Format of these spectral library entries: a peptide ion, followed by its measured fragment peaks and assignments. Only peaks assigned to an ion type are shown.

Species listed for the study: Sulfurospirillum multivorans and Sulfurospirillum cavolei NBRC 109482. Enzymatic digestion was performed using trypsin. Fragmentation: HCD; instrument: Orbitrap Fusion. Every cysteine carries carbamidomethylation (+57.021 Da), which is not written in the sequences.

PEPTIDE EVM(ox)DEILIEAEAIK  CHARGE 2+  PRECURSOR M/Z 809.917
1390.714	8 = y12
1326.715	5 = y12-CH4SO
1243.679	28 = y11
1128.652	15 = y10
999.610	50 = y9
886.525	100 = y8
846.393	6 = b7
828.383	5 = b7-H2O
773.441	56 = y7
733.309	6 = b6
715.298	15 = b6-H2O
660.357	45 = y6
642.347	5 = y6-H2O
620.224	11 = b5
602.213	43 = b5-H2O
531.314	22 = y5
505.197	11 = int M(ox)DEI
491.181	5 = b4
473.170	51 = b4-H2O
460.277	11 = y4
401.167	7 = int EAEA
392.112	30 = int M(ox)DE
376.154	7 = b3
358.143	60 = b3-H2O
331.234	14 = y3
312.155	4 = b3-CH4SO
272.124	4 = int AEA
263.070	23 = int M(ox)D
260.197	9 = y2
245.077	5 = int DE
243.134	5 = int EI
229.118	10 = b2
215.139	6 = int EI-CO
211.108	5 = b2-H2O
201.123	25 = a2
201.087	7 = int EA
147.113	18 = y1
130.086	8 = y1-NH3
129.102	19 = y1-H2O
Est. probability: 99%